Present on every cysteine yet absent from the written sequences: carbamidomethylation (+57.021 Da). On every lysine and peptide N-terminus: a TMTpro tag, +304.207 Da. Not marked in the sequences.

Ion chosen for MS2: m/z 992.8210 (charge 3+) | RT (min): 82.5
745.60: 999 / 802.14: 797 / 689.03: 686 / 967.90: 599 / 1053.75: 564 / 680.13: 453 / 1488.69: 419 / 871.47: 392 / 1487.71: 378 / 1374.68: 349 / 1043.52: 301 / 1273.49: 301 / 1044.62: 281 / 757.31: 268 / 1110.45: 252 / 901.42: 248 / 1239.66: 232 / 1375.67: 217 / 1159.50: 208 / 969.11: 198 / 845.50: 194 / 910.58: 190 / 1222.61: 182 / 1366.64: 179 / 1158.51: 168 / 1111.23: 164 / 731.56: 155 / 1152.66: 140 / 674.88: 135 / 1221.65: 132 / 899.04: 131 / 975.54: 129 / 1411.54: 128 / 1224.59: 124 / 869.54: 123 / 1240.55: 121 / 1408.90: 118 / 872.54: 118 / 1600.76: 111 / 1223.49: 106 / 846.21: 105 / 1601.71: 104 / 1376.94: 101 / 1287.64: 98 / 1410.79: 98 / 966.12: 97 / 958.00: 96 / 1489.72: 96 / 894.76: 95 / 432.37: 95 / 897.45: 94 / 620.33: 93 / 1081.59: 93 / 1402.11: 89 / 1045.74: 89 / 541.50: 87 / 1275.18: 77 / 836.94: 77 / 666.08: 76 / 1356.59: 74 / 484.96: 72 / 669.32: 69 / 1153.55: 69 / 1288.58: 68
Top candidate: EVSYNALASHIISEDGDNPEVGEAR
Assignment confidence: very strong
Elemental formula: C120[13C]7H199N33[15N]2O47
Explained intensity: 72%
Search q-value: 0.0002
From protein: PAX-interacting protein 1 (PAXIP1, Q6ZW49)
Position in protein: 39-63
Species: Homo sapiens
Observed mass: 2975.441 Da
Stretches of unproven order: E1-V2, Y4-N5, A6-L7, G16-D17, E20-V21, G22-E23
Marked peaks: 745.60 (b(11)^2); 802.14 (b(12)^2); 689.03 (b(10)^2); 967.90 (b(15)^2); 1053.75 (b(17)^2); 1488.69 (y(14) M+1); 871.47 (y(8)); 1487.71 (y(14)); 1374.68 (y(13)); 1043.52 (y(10)); 1273.49 (b(21)^2); 757.31 (y(7)); 1110.45 (b(18)^2); 1239.66 (b(9)); 1375.67 (y(13) M+1); 1159.50 (b(19)^2); 845.50 (b(13)^2); 1222.61 (y(23)^2); 1366.64 (b(23)^2); 1158.51 (y(11)); 1152.66 (b(8)); 1221.65 (b(9)-H2O); 869.54 (y(16)^2 or a(5)); 1240.55 (b(9) M+1); 872.54 (y(8) M+1); 1600.76 (y(15)); 1601.71 (y(15) M+1); 1287.64 (y(12)); 432.37 (y(4)); 897.45 (b(5)); 620.33 (b(3)); 1081.59 (b(7)); 1402.11 (b(24)^2); 541.50 (b(7)^2); 1356.59 (y(13)-H2O); 1153.55 (b(8) M+1); 1288.58 (y(12) M+1)

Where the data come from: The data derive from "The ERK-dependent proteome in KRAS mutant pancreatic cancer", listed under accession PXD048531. Species sampled: Homo sapiens. Conditions of this sample: material: cultured cells; health: pancreatic ductal adenocarcinoma (KRAS mutant); extract: total peptides (global proteome); multiplexed conditions: SCH772984 1 uM vs vehicle (DMSO), 1 h and 24 h; fraction: 8. Digestion of the proteins employed trypsin. Acquisition details: instrument Orbitrap Fusion Lumos, fragmentation CID. Low-resolution MS/MS; allow 0.5 m/z on fragment masses.